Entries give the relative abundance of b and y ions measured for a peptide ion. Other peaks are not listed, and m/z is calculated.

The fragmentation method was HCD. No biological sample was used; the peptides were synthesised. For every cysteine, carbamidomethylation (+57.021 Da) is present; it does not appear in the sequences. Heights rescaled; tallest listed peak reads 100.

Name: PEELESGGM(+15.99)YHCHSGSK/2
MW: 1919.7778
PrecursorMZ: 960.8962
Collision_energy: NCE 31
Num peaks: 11
227.103 53 b2
356.145 100 b3
378.198 52 y4
469.229 45 b4
515.257 34 y5
598.272 36 b5
675.288 41 y6
812.347 19 y7
847.849 15 y15++
975.410 21 y8
1323.521 39 y12

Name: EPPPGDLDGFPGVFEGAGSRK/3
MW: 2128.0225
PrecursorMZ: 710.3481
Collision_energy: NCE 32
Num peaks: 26
147.113 17 y1
227.103 16 b2
259.656 4 y5++
288.167 8 y6++
324.155 8 b3
352.688 5 y7++
426.222 20 y8++
447.267 13 y4
475.756 6 y9++
518.305 13 y5
552.793 62 y11++
575.326 71 y6
626.328 6 y12++
654.838 6 y13++
704.369 45 y7
712.352 7 y14++
851.437 61 y8
854.918 8 y17++
878.389 10 b9
903.444 44 y18++
950.505 12 y9
951.971 100 y19++
1007.527 14 y10
1025.457 15 b10
1104.580 53 y11
1308.670 12 y13

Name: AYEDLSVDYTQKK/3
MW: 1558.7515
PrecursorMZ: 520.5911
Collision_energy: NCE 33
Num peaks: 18
147.113 47 y1
235.108 55 b2
275.208 25 y2
334.192 15 y5++
391.706 11 y6++
403.266 10 y3
441.240 19 y7++
484.756 41 y8++
504.314 29 y4
541.298 38 y9++
598.812 44 y10++
663.333 66 y11++
667.377 56 y5
744.864 14 y12++
782.404 100 y6
881.473 41 y7
968.505 77 y8
1196.616 10 y10

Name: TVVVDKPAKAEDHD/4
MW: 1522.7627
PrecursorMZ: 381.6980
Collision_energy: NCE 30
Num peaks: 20
134.045 12 y1
201.123 37 b2
271.104 24 y2
294.803 9 y8+++
300.192 5 b3
357.656 8 y6++
386.131 19 y3
393.175 6 y7++
408.867 10 y11+++
441.701 75 y8++
441.889 13 y12+++
505.749 55 y9++
515.173 13 y4
563.262 54 y10++
586.210 37 y5
612.796 96 y11++
662.331 19 y12++
714.305 21 y6
785.342 17 y7
882.395 100 y8

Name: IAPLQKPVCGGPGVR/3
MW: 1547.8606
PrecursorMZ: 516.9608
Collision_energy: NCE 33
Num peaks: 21
175.119 6 y1
185.128 12 b2
214.634 5 y4++
243.145 1 y5++
282.181 1 b3
331.209 2 y3
351.671 4 y7++
428.262 9 y4
449.732 13 y9++
485.283 6 y5
513.779 22 y10++
542.305 24 y6
577.809 10 y11++
634.351 20 y12++
682.877 22 y13++
702.335 23 y7
718.396 2 y14++
801.404 6 y8
898.456 100 y9
1026.551 12 y10
1154.610 4 y11

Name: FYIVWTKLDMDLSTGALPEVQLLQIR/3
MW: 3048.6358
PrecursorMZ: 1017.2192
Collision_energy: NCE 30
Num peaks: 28
175.119 5 y1
288.203 3 y2
311.139 19 b2
416.262 5 y3
424.223 14 b3
523.292 7 b4
529.346 5 y4
548.330 19 y9++
604.872 3 y10++
642.430 6 y5
706.850 5 b11++
709.371 4 b5
763.392 2 b12++
770.488 7 y6
806.908 1 b13++
810.419 3 b6
869.557 9 y7
885.942 1 b15++
998.599 4 y8
1051.598 2 b8
1095.652 100 y9
1166.625 2 b9
1208.736 7 y10
1279.773 3 y11
1336.795 4 y12
1412.692 4 b11
1437.842 2 y13
1524.874 1 y14

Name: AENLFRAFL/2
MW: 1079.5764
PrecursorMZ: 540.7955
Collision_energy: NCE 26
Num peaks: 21
132.102 15 y1
201.087 49 b2
279.170 12 y2
315.130 37 b3
350.207 2 y3
366.195 3 b6++
383.734 1 y6++
401.714 6 b7++
428.214 10 b4
440.756 6 y7++
475.248 4 b8++
505.277 2 y8++
506.309 18 y4
575.282 1 b5
653.377 88 y5
731.383 10 b6
766.461 33 y6
802.421 26 b7
880.504 100 y7
949.489 24 b8
1009.547 3 y8

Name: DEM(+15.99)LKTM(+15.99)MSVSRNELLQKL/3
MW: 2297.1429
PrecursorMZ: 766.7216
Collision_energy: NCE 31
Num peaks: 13
132.102 27 y1
245.077 47 b2
260.197 100 y2
388.255 13 y3
392.112 65 b3
441.191 12 b7++
505.196 10 b4
833.437 25 y14++
842.871 44 b14++
897.484 27 y15++
899.413 31 b15++
955.955 24 b16++
1019.984 32 b17++

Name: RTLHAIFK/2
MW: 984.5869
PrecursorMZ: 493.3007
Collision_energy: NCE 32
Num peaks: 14
147.113 100 y1
254.653 40 b4++
258.156 4 b2
290.172 81 b5++
294.181 84 y2
346.714 31 b6++
371.240 6 b3
407.265 8 y3
420.248 10 b7++
478.302 4 y4
508.299 19 b4
579.336 56 b5
692.420 60 b6
839.489 23 b7